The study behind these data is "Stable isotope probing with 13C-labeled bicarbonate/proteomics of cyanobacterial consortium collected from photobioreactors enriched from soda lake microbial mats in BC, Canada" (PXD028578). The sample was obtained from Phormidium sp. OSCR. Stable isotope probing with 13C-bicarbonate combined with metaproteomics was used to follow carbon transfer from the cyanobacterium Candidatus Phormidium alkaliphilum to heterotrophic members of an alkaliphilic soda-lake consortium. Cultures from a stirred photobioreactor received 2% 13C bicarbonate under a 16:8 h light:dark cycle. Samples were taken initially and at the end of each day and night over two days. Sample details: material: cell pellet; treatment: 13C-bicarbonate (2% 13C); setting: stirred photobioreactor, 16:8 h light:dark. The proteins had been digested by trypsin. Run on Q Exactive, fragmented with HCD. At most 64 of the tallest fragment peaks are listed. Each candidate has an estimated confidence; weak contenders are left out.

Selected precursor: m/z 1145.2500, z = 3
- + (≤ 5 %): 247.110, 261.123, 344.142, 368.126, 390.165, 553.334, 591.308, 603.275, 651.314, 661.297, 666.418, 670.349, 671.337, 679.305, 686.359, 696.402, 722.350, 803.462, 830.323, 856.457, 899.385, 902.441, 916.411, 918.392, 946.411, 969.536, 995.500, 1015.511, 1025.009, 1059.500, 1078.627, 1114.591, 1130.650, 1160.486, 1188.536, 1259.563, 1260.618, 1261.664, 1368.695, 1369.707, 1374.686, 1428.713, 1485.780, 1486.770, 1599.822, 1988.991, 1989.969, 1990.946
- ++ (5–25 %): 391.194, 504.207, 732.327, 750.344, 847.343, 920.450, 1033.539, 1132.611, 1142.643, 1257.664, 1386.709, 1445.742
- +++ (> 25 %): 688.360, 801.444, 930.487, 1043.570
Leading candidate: GM(ox)YPTLAGLIVQNAPYDKVEDVLEIPSLSER
Estimated probability: 0.90
Matched intensity: 76%
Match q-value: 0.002
Precursor neutral mass: 3432.728 Da
Labelled peaks: 391.194 [y3] | 591.308 [y5] | 688.360 [y6] | 801.444 [y7] | 930.487 [y8] | 1043.570 [y9] | 1142.643 [y10] | 1257.664 [y11] | 1386.709 [y12] | 1485.780 [y13] | 1988.991 [y17] | 368.126 [b3] | 679.305 [b6] | 750.344 [b7] | 920.450 [b9] | 1033.539 [b10] | 1132.611 [b11] | 1445.742 [b14] | 670.349 [y6-H2O] | 671.337 [y6-NH3] | 1368.695 [y12-H2O] | 661.297 [b6-H2O] | 856.457 [b9-CH4SO] | 902.441 [b9-H2O] | 969.536 [b10-CH4SO] | 1114.591 [b11-H2O] | 1428.713 [b14-NH3] | 651.314 [a6] | 722.350 [a7] | 261.123 [int(YP)] | 344.142 [int(VED)] | 553.334 [int(PTLAGL)] | 1369.707 [y12-H2O M+1]